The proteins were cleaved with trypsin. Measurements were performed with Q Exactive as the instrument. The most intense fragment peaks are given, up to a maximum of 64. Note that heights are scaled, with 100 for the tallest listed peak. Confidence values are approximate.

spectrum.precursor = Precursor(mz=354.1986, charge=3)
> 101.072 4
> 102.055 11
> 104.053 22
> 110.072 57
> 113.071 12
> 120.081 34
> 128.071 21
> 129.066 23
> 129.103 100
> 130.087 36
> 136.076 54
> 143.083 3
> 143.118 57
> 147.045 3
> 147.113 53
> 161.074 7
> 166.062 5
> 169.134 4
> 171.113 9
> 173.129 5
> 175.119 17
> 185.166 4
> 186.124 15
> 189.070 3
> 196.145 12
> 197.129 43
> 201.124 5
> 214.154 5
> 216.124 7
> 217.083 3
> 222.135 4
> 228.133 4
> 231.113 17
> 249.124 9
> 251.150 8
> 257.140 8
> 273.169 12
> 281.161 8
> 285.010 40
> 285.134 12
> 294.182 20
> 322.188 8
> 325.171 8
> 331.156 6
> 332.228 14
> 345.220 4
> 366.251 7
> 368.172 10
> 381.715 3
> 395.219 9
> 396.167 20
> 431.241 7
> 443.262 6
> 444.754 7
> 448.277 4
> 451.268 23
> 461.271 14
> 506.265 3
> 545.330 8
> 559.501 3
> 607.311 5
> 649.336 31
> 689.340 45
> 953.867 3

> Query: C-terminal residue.
Lysine (K)

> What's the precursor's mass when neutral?
The m/z less the proton mass (1.00728), all multiplied by 3, is 1059.574 Da.

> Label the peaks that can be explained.
  147.113 y1
  332.228 y3
  461.271 y4
  649.336 y6
  325.171 y6++
  381.715 y7++
  129.103 y1-H2O
  130.087 y1-NH3
  443.262 y4-H2O
  222.135 y4-H2O++
  281.161 b3-H2O
  451.268 b5-H2O
  101.072 a1
  214.154 a2
  228.133 int(GLG)
  102.055 E immonium
  104.053 M immonium

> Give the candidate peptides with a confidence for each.
#1 QIGLGMEGKK (prob. 99%)

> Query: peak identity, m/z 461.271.
Ion y4 is the peak at m/z 461.271: the last 4 residues (EGKK), charge 1+.

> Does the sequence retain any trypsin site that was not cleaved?
The missed-cleavage count is 1, with no cut after K9.

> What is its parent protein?
Transcription-repair-coupling factor (mfd, P37474), residues 1131 to 1140.